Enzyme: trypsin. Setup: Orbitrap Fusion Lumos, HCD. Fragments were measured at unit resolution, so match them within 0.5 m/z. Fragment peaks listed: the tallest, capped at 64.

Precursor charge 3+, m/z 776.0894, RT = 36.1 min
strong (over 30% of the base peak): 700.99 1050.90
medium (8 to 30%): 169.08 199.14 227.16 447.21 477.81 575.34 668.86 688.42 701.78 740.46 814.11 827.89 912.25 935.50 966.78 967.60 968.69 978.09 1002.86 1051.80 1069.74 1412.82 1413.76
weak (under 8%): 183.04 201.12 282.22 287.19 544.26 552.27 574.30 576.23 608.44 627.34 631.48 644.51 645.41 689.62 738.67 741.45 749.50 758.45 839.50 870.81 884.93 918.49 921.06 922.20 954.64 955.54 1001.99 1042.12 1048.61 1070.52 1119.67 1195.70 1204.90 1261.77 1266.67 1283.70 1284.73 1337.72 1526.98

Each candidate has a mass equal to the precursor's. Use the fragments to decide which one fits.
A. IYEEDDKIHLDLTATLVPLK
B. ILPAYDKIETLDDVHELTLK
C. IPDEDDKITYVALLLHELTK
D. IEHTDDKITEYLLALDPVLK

Choice B, ILPAYDKIETLDDVHELTLK. b and y ions matched in the spectrum: 6 for A, 13 for B, 5 for C and 3 for D.

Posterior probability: 99%
Fragment assignments: 740.46 is y6+, 839.50 is y7+, 954.64 is y8+, 477.81 is y8++, 1069.74 is y9+, 1283.70 is y11+, 1412.82 is y12+, 827.89 is y14++, 552.27 is y14+++, 884.93 is y15++, 966.78 is y16++, 1001.99 is y17++, 1050.90 is y18++, 700.99 is y18+++, 738.67 is y19+++, 227.16 is b2+, 575.34 is b15+++, 1266.67 is y11-NH3+, 199.14 is a2+, 741.45 is y6+ M+1, 1284.73 is y11+ M+1, 1413.76 is y12+ M+1